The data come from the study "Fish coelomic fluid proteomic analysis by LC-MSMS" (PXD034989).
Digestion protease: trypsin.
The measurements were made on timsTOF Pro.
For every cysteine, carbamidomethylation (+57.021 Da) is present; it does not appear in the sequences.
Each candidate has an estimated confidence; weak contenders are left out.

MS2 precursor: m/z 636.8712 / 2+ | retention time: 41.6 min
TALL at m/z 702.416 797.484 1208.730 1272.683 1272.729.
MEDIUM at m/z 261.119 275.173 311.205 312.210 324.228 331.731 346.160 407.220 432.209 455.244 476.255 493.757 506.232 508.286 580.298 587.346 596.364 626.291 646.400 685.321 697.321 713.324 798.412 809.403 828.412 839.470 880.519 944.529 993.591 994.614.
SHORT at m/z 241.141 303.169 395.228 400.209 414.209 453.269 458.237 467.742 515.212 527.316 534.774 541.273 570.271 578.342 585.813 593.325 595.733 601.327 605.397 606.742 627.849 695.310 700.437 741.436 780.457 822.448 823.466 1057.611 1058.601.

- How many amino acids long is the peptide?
  Peptide length = 11 residues.

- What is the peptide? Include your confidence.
  SKLM(+15.99)PILEAVR 0.99

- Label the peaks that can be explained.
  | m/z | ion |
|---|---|
| 797.484 | y_7 |
| 587.346 | y_5 |
| 944.529 | y_8 |
| 311.205 | b_3-H2O |
| 324.228 | PIL internal |
| 476.255 | b_4 |
| 700.437 | y_6 |
| 1057.611 | y_9 |
| 453.269 | PILE internal |
| 458.237 | b_4-H2O |
| 780.457 | y_7-NH3 |